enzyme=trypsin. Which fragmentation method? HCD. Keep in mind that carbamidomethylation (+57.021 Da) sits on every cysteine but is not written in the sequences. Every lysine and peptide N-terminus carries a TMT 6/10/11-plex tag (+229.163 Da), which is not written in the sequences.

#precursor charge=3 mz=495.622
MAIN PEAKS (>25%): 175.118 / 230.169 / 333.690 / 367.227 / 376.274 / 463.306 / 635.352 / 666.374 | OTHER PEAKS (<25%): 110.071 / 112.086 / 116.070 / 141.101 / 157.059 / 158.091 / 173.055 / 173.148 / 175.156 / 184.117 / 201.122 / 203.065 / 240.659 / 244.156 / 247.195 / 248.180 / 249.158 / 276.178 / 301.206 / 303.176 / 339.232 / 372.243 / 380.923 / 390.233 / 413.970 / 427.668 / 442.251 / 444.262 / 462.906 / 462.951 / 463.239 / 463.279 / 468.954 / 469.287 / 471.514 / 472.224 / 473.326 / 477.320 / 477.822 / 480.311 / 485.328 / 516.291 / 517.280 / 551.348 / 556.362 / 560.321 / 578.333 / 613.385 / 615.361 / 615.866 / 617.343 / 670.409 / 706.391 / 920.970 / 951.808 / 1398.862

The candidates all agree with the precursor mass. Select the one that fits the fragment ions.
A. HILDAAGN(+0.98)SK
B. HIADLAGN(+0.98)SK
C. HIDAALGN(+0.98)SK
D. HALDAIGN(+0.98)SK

Candidate B. Count of matched b and y ions: 10 for A, 14 for B, 10 for C and 10 for D.

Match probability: 99%
What each peak is: 110.071 imm H, 173.055 int(GN(+0.98)), 184.117 b(1)++, 203.065 int(N(+0.98)S), 230.169 whole tag, 240.659 b(2)++, 276.178 b(3)++, 333.690 b(4)++, 339.232 a(1)+, 367.227 b(1)+, 376.274 y(1)+, 390.233 b(5)++, 463.306 y(2)+, 480.311 b(2)+, 551.348 b(3)+, 560.321 y(3)-H2O+, 578.333 y(3)+, 617.343 y(4)-H2O+, 635.352 y(4)+, 666.374 b(4)+, 706.391 y(5)+